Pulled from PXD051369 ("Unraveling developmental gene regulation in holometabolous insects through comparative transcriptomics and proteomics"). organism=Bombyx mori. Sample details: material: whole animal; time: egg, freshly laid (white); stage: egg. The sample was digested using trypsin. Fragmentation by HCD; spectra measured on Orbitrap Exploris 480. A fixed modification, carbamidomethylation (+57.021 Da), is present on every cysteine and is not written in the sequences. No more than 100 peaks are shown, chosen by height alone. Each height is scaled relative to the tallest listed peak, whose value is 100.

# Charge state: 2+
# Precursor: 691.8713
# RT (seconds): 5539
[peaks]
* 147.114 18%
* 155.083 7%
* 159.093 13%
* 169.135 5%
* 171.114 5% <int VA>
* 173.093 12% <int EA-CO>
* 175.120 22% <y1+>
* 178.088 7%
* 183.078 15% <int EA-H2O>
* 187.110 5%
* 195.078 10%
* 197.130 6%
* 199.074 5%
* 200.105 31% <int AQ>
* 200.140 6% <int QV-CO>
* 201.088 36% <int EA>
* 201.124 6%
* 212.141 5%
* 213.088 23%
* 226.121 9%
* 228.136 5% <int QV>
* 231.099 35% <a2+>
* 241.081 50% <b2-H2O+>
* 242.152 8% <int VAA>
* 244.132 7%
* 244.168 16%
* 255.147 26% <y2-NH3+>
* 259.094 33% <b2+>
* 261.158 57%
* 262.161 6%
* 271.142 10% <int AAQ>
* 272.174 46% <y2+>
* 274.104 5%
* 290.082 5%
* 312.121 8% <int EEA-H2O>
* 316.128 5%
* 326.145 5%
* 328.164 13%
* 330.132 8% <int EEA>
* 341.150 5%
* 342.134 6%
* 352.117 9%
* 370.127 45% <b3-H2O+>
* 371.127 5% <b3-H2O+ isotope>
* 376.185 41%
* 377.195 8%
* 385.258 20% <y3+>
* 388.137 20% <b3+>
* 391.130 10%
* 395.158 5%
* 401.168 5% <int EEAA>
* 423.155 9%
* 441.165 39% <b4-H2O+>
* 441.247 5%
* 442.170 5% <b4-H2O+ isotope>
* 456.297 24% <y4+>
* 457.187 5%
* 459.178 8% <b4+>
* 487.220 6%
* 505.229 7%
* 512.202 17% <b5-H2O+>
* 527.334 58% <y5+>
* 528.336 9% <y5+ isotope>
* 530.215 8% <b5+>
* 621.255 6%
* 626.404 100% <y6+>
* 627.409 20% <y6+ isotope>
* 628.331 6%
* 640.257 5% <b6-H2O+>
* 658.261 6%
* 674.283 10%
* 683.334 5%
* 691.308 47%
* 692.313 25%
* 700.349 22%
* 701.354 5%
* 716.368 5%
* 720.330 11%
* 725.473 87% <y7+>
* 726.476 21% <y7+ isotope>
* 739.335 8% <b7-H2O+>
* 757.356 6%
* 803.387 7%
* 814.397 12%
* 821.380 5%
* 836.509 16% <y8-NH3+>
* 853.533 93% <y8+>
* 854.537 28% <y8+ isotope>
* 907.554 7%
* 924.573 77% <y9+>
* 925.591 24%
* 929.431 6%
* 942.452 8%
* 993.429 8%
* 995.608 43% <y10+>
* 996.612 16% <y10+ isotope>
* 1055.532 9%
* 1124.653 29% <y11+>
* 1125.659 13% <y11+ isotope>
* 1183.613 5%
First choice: EEEAAQVVAALPR
Match confidence: 99%
Competing matches: none
Modifications: none; Theoretical neutral mass: 1381.7201 Da; Error: +5.7 ppm; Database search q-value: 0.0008; Protein: Vitellogenin (A0A8R2M827); Species: Bombyx mori; Termini: one end was not made by the enzyme